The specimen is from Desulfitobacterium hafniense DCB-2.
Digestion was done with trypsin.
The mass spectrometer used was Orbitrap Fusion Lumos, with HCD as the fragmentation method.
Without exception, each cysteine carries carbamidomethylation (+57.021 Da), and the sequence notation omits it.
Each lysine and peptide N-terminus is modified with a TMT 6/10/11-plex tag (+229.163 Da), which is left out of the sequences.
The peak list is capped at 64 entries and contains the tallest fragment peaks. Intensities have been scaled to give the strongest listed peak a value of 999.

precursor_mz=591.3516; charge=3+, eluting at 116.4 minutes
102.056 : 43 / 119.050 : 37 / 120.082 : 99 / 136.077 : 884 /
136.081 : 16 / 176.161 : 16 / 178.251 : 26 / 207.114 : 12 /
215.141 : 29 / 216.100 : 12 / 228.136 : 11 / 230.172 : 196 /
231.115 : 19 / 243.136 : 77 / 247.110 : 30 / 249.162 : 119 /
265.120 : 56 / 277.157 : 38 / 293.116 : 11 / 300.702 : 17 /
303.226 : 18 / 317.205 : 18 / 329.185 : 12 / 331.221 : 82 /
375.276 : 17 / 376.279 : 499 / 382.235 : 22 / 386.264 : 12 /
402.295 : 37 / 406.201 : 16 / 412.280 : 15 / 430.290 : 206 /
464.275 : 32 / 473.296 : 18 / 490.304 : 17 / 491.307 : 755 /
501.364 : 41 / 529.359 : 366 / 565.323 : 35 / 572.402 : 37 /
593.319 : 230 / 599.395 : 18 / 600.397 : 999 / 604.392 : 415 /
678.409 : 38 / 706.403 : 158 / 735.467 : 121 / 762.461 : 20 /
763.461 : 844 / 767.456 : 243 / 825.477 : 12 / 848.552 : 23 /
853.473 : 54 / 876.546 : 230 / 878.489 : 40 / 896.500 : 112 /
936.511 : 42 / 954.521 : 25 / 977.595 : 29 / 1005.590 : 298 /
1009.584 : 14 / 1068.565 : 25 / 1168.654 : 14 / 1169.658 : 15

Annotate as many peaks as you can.
y1 at 376.28, y2 at 491.31, y3 at 604.39, y4 at 767.46, y5 at 896.50, y6 at 1009.58, b1 at 331.22, b2 at 430.29, b3 at 529.36, b4 at 600.40, b5 at 763.46, b6 at 876.55, b7 at 1005.59, b8 at 1168.65, y2-H2O at 473.30, y5-H2O at 878.49, b2-H2O at 412.28, a1 at 303.23, a2 at 402.30, a3 at 501.36, a4 at 572.40, a5 at 735.47, a6 at 848.55, a7 at 977.60, int LE-CO at 215.14, int LE at 243.14, int YL-CO at 249.16, int EY-CO at 265.12, int YL at 277.16, int EY at 293.12, int YLE at 406.20, immonium E at 102.06, immonium Y at 136.08, whole tag at 230.17, b8 M+1 at 1169.66

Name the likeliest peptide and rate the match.
  TVVAYLEYLDK 0.99

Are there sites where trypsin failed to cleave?
No missed cleavages.

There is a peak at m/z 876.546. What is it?
Ion b6 is the peak at m/z 876.546: the first 6 residues (TVVAYL), charge 1+.

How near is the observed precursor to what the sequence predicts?
The error is +8.8 ppm, given a calculated m/z of 591.3464.

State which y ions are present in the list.
y1, y2, y3, y4, y5 and y6.